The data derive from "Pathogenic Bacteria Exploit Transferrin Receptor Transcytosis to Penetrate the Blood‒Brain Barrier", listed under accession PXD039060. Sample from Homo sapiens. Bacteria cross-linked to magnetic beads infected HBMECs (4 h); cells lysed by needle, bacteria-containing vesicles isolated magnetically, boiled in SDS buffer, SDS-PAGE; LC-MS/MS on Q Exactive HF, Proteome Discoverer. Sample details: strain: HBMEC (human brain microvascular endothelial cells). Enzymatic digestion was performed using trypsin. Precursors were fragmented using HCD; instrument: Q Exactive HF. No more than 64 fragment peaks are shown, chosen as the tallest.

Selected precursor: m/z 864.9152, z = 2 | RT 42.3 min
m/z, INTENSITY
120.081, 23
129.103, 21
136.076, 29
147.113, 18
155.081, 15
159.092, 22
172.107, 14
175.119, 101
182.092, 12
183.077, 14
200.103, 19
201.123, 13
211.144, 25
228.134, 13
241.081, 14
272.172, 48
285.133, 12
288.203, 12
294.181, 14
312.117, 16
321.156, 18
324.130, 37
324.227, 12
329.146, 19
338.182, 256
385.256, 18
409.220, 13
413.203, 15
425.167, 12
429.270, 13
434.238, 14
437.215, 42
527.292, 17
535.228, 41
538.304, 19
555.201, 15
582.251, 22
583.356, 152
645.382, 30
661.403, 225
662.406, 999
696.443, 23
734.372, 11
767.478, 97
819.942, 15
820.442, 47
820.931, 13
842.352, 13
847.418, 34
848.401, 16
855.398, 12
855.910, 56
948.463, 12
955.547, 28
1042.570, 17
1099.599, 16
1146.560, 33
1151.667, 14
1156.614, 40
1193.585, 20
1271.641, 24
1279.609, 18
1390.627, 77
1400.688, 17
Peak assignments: 175.119 is y1 +R, 272.172 is y2 +P, 385.256 is y3 +L, 583.356 is y5 +PT, 696.443 is y6 +L, 767.478 is y7 +A, 955.547 is y9 +GM, 1042.570 is y10 +S, 1099.599 is y11 +G, 1156.614 is y12 +G, 1271.641 is y13 +D, 1400.688 is y14 +E, 200.103 is b2 +QA, 329.146 is b3 +E, 182.092 is b2-H2O, 183.077 is b2-NH3, 312.117 is b3-NH3, 555.201 is b5-H2O, 172.107 is a2, 855.910 is precursor-H2O^2
Sequences that fit:
* QAEEDGGSGMALPTLPR (99%)
Modifications: none | Chemical formula: C71H117N21O27S | Theoretical neutral mass: 1727.8148 Da | Bond coverage: 13 of 16 | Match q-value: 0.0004 | Organism: Homo sapiens | Observed mass: 1727.816 Da | Cleavage: one end was not made by the enzyme